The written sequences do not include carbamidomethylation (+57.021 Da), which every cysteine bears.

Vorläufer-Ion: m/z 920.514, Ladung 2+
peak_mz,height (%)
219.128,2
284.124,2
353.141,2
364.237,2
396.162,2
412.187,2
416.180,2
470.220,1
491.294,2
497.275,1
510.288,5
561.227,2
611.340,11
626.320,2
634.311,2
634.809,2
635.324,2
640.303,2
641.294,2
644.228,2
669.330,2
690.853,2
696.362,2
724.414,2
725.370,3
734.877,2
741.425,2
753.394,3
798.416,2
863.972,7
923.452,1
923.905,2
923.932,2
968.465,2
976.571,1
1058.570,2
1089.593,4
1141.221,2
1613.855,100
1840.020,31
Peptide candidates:
1. LLPGEQIDLHITYISK | 90%
Modifications: none
Formula: C85H138N20O25
Calculated mass: 1839.0142 Da
Matched intensity: 73%
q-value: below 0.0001
Protein's organism: Flavobacterium johnsoniae
Observed mass: 1839.013 Da
Order not fixed by the main ion series: P3-E5, Q6-I7, D8-I11, T12-K16
Identified fragments: 284.12 is int(PGE), 364.24 is int(LHI), 510.29 is b5, 611.34 is y5, 863.97 is y15 2+, 1089.59 is y9, 1613.86 is y14, 1840.02 is precursor

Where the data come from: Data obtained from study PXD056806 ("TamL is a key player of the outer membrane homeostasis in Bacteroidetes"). The sample was obtained from Flavobacterium johnsoniae. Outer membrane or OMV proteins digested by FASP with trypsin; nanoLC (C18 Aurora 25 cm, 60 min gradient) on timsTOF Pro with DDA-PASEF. The digest was prepared with trypsin. Acquisition was done on timsTOF Pro.